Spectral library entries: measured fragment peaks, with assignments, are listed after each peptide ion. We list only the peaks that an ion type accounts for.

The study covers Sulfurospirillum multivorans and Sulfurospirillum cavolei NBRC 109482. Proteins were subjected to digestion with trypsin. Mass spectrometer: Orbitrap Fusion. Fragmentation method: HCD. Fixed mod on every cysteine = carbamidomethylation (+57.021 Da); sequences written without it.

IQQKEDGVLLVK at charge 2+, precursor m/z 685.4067
129.1023 100 y1-H2O
130.0863 21 y1-NH3
147.1128 49 y1
225.1234 10 b2-NH3
242.1500 32 b2
246.1811 24 y2
359.2652 10 y3
555.8300 11 y10-H2O++
619.8596 20 y11-H2O++
620.3541 24 y11-NH3++
628.4395 12 y6
743.4673 9 y7
872.5097 25 y8
898.4625 11 b8
1000.6058 23 y9
1011.5474 15 b9
1111.6387 14 y10-NH3
1124.6333 11 b10
1128.6635 28 y10
Posterior probability: 0.99

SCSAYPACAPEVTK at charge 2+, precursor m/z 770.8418
129.1022 3 y1-H2O
133.0430 2 imm. C(cam)
136.0757 6 imm. Y
147.1128 2 y1
220.0750 4 a2
248.0699 19 b2
248.1604 3 y2
301.0965 2 internal CSA-H2O
304.1290 2 internal SAY-H2O
317.0913 13 b3-H2O
319.1069 3 internal CSA
322.1396 3 internal SAY
326.1710 2 internal PEV
329.1278 3 internal PAC
335.1019 9 b3
347.2289 2 y3
378.1442 2 a4
388.1285 29 b4-H2O
400.1648 6 internal PACA
406.1391 12 b4
486.7449 9 y9++
541.2078 7 a5
551.1924 4 b5-H2O
568.2766 4 y10++
569.2031 4 b5
573.3246 25 y5
626.2610 4 internal PACAPE
644.3619 7 y6
804.3930 8 y7
875.4301 6 y8
972.4822 100 y9
1135.5459 16 y10
1206.5833 5 y11
1293.6156 8 y12
Posterior probability: 0.99

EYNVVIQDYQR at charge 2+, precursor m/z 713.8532
136.0758 6 imm. Y
175.1191 8 y1
186.1239 12 internal NV-CO
214.1188 8 internal NV
265.1185 25 a2
275.1028 17 b2-H2O
278.1137 6 internal YN
286.1512 2 y2-NH3
293.1134 15 b2
303.1778 3 y2
313.1873 5 internal NVV
357.1771 2 internal IQD
377.1824 3 internal YNV
389.1459 49 b3-H2O
390.1301 2 b3-NH3
407.1566 34 b3
466.2416 21 y3
478.2303 9 a4
488.2148 14 b4-H2O
506.2255 15 b4
577.2993 2 a5
581.2690 14 y4
587.2836 3 b5-H2O
588.2656 2 b5-NH3
605.2941 4 b5
691.3174 2 y5-H2O
692.3002 5 y5-NH3
709.3280 39 y5
805.3854 2 y6-NH3
822.4124 91 y6
904.4547 3 y7-NH3
921.4808 100 y7
1020.5496 19 y8
1134.5922 18 y9
Posterior probability: 0.99

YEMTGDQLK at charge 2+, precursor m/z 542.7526
129.1023 11 y1-H2O
130.0863 5 y1-NH3
136.0757 100 imm. Y
147.1129 11 y1
205.1007 2 internal MT-CO
233.0955 5 internal MT
260.1969 7 y2
265.1183 87 a2
274.1033 3 internal TGD
293.1132 54 b2
301.1143 5 internal GDQ
370.2450 4 y3-H2O
371.2290 6 y3-NH3
388.2556 8 y3
402.1622 5 internal TGDQ
405.1442 2 internal MTGD
503.2831 4 y4
560.3044 23 y5
643.3419 3 y6-H2O
661.3525 43 y6
774.3828 6 y7-H2O
792.3932 90 y7
903.4255 9 y8-H2O
921.4360 21 y8
Posterior probability: 0.99